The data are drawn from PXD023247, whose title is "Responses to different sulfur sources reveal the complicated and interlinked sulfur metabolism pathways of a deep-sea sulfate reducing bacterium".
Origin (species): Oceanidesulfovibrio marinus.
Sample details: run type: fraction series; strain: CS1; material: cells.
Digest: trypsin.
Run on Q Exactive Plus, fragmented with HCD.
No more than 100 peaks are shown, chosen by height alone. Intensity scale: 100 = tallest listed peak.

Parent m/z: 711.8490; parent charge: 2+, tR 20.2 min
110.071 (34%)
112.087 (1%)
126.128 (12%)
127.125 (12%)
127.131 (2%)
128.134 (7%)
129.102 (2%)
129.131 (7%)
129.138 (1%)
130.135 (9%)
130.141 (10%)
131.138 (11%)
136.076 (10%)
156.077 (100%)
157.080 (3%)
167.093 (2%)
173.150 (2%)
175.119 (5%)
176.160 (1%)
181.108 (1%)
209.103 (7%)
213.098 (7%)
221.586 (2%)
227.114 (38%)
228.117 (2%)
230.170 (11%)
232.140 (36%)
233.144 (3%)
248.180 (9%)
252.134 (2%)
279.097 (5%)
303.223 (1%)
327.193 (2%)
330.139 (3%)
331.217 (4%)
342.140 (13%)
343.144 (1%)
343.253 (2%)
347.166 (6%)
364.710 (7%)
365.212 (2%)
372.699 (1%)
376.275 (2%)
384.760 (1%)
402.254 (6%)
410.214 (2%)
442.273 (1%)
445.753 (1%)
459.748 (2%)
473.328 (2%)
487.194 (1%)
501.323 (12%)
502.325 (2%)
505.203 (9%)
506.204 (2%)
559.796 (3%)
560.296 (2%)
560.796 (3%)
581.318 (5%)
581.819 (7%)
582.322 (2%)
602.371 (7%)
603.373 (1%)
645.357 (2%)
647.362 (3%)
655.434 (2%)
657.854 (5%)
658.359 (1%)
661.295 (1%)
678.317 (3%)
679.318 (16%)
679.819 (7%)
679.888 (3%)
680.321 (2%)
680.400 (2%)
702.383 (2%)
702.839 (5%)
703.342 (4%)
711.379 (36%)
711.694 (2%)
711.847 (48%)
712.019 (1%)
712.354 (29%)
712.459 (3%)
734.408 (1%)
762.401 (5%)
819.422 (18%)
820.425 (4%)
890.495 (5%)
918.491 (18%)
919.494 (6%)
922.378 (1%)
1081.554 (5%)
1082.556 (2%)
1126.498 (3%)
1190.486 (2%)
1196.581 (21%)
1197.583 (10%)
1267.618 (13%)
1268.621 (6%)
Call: (+229.16)-TAVTC(+57.02)GVYDAH
ID confidence: 0.99
Molecular formula: C58[13C]4H96N15[15N]O20S | Explained intensity: 71% | Bond coverage: 10 of 10 | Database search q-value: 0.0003 | Organism: Oceanidesulfovibrio marinus | Specificity: one end was not made by the enzyme | Residues whose order the peaks leave open: none
Peaks accounted for: 156.077 = y1, 227.114 = y2, 342.140 = y3, 505.203 = y4, 661.295 = y6, 922.378 = y8, 331.217 = b1, 402.254 = b2, 501.323 = b3, 602.371 = b4, 762.401 = b5, 819.422 = b6, 918.491 = b7, 1081.554 = b8, 1196.581 = b9, 1267.618 = b10, 209.103 = y2-H2O, 487.194 = y4-H2O, 303.223 = a1, 473.328 = a3, 734.408 = a5, 890.495 = a7, 702.839 = precursor-H2O²⁺, 711.847 = precursor²⁺, 279.097 = int(YD), 110.071 = immonium H, 136.076 = immonium Y, 230.170 = cleaved tag, 126.128 = reporter, 127.125 = reporter, 127.131 = reporter, 128.134 = reporter, 129.131 = reporter, 129.138 = reporter, 130.135 = reporter, 130.141 = reporter, 131.138 = reporter, 157.080 = y1 isotope, 228.117 = y2 isotope, 343.144 = y3 isotope, 502.325 = b3 isotope, 506.204 = y4 isotope, 603.373 = b4 isotope, 703.342 = precursor-H2O²⁺ isotope, 712.354 = precursor²⁺ isotope, 820.425 = b6 isotope, 919.494 = b7 isotope, 1082.556 = b8 isotope, 1197.583 = b9 isotope, 1268.621 = b10 isotope